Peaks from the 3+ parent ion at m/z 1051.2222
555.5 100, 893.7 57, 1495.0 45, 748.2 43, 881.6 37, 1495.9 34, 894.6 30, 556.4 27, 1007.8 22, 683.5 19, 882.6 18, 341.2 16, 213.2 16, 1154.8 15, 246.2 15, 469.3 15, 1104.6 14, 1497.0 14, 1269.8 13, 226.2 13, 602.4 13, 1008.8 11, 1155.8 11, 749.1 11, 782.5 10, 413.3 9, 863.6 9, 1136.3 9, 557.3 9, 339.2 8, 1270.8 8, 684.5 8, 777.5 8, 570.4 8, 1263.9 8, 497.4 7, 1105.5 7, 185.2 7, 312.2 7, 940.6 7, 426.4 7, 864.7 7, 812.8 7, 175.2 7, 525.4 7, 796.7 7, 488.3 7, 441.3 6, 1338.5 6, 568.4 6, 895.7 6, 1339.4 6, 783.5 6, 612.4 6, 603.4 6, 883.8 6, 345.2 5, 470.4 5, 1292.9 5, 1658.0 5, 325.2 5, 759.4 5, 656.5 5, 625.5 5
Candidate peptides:
1) LVVTPQSGVPSSASLSM[Oxidation]PQDFNPLQPLVAR: 99%
Mods: oxidation on M17
Formula: C139H227N37O44S
Calculated mass: 3150.6383 Da
Cleavages seen: 17 of 29
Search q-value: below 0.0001
Species: Toxoplasma gondii
Measured neutral mass: 3150.645 Da
Order not fixed by the main ion series: L1-V2, P5-G8, P10-A13, S14-M17, P18-Q19, P26-L27
Matched peaks: y1 (175.2), b2 (213.2), y2 (246.2), b3 (312.2), y3 (345.2), b4 (413.3), y5 (555.5), y5 iso1 (556.4), b13++ (612.4), y6 (683.5), y6 iso1 (684.5), y13++ (748.2), b8 (782.5), b8 iso1 (783.5), y7 (796.7), b9-H2O (863.6), b9 (881.6), b9 iso1 (882.6), y8 (893.7), y8 iso1 (894.6), y9 (1007.8), y9 iso1 (1008.8), y21++ (1136.3), y10 (1154.8), y10 iso1 (1155.8), y11 (1269.8), y11 iso1 (1270.8), b14-H2O (1292.9), y13 (1495.0), y13 iso1 (1495.9), b17 (1658.0)

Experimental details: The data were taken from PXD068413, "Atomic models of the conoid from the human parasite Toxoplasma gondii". This one is from Toxoplasma gondii. Proteins were proteolysed with trypsin. Instrument: Orbitrap Eclipse. Fragment tolerance: 0.5 m/z.